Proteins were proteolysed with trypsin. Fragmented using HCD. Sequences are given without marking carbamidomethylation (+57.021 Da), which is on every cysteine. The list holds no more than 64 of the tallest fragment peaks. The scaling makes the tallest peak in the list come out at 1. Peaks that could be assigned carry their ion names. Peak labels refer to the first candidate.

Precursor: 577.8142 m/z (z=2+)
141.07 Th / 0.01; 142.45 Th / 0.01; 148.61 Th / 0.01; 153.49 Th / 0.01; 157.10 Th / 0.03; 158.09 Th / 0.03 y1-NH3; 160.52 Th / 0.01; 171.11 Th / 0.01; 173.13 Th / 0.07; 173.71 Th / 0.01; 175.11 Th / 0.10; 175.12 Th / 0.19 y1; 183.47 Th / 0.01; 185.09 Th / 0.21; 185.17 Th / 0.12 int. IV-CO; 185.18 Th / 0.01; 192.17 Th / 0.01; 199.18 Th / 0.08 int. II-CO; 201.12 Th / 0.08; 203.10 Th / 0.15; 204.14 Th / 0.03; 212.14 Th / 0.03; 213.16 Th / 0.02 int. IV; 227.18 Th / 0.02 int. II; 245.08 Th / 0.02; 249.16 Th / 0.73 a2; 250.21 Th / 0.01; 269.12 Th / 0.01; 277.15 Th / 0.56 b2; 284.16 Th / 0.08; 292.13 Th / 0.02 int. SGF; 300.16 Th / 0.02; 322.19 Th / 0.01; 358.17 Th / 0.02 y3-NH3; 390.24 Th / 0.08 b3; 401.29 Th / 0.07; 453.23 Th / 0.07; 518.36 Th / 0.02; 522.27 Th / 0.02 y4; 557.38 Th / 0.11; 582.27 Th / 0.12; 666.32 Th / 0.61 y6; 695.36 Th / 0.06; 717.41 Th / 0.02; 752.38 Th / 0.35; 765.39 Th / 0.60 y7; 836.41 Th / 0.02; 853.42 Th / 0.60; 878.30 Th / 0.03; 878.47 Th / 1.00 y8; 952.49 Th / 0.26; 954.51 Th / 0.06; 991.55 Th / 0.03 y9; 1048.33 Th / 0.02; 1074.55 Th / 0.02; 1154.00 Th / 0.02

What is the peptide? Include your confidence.
YIIVSGFAER
P(correct): 99%

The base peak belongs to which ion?
The signal at m/z 878.47 corresponds to y8, namely the last 8 residues (IVSGFAER), charge 1+.

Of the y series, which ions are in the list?
y1, y4, y6, y7, y8 and y9.